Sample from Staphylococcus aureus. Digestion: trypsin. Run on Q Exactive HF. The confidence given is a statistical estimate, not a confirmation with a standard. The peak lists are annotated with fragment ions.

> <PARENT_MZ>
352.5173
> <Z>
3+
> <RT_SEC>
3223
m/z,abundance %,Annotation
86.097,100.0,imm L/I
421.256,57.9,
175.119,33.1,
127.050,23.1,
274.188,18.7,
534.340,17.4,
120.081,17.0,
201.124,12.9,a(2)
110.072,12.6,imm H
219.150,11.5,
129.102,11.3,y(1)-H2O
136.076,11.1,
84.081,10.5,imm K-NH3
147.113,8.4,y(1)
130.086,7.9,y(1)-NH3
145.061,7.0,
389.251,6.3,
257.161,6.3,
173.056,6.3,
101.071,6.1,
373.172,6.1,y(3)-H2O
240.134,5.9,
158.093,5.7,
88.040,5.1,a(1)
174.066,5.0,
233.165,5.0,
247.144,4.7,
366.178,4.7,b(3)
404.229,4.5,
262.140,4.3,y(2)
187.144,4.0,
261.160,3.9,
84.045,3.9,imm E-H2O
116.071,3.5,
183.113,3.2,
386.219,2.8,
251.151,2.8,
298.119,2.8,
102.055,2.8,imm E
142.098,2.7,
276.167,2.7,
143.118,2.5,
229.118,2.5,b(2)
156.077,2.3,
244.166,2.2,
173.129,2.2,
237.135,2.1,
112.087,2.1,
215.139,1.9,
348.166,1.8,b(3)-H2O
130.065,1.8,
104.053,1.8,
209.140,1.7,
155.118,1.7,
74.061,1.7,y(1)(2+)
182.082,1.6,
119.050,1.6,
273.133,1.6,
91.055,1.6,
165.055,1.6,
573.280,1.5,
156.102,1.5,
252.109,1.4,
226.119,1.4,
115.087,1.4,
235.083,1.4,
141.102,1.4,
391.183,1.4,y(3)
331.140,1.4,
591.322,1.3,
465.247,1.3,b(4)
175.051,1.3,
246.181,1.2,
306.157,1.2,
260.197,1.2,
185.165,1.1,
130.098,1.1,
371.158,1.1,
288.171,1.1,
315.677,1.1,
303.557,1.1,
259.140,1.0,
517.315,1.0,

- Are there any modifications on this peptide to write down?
  None.

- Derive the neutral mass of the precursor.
  1054.530 Da, from (m/z − 1.00728) × 3.

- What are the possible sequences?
  1. DLHVSIEDK (very likely)

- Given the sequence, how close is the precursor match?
  The expected m/z is 352.5171, making the error +0.5 ppm.

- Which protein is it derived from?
  ABC superfamily ATP binding cassette transporter, ABC protein (sufC, A0A0D1IDK8), residues 9 to 17 (not unique: other genes encoding it, 2).

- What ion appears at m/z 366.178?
  m/z 366.178 is due to b(3), that is, the first 3 residues (DLH), charge 1+.

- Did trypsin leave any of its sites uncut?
  None present.